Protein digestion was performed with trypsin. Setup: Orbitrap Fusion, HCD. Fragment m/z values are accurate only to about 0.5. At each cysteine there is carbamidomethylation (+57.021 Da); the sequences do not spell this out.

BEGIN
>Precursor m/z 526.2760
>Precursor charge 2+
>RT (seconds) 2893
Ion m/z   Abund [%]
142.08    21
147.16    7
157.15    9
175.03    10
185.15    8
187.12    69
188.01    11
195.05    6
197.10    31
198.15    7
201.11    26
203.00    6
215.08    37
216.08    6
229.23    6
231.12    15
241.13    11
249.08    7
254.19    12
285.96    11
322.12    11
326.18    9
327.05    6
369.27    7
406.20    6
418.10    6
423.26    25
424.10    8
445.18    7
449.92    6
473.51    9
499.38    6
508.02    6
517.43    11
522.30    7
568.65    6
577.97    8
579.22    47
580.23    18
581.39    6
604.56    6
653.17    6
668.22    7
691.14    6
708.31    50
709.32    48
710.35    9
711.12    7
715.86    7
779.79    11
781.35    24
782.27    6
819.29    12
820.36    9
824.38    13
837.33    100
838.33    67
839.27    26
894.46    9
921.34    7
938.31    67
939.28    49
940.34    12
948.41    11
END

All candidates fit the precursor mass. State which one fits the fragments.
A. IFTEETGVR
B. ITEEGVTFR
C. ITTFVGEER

B, namely ITEEGVTFR.

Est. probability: 99%
Ions assigned: y1 +R at 175.03, y2 +F at 322.12, y3 +T at 423.26, y4 +V at 522.30, y5 +G at 579.22, y6 +E at 708.31, y7 +E at 837.33, y8 +T at 938.31, b2 +IT at 215.08, y1-H2O at 157.15, y3-NH3 at 406.20, y8-NH3 at 921.34, b2-H2O at 197.10, b3-H2O at 326.18, a2 at 187.12, a4 at 445.18, prec-H2O(2+) at 517.43, y3 isotope at 424.10, y5 isotope at 580.23, y7 isotope at 838.33, y8 isotope at 939.28